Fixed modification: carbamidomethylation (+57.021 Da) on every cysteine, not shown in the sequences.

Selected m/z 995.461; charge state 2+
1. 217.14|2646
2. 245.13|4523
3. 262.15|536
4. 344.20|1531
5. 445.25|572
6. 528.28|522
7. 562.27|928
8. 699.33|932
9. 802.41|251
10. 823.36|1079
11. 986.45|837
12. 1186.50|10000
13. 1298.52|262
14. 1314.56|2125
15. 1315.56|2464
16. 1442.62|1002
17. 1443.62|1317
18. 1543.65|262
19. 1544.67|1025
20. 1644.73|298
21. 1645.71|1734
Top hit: MLVTTEQPDFEHNWSR
Probability: 0.65
Lower-ranked matches: MLVTTQQPDFEHNWSR via the M+1 peak [0.25]
Another sequence also explains some of the peaks.
Explained peaks, taking the likeliest candidate:
y2 262.15
y4 562.27
y5 699.33
y10 1315.56
b2 245.13
b3 344.20
b4 445.25
b5-H2O 528.28
a2 217.14
precursor-H2O^2 986.45

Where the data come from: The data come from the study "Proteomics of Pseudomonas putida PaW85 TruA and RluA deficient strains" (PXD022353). Sample source (organism): Pseudomonas putida KT2440. Sample conditions: strain: PaW85 (KT2440 isogenic); material: whole cells; genotype: rluA deletion; medium: M9 glucose + casamino acids; time: mid-log phase. Proteolysis: trypsin. What were the spectra measured on? LTQ Orbitrap XL.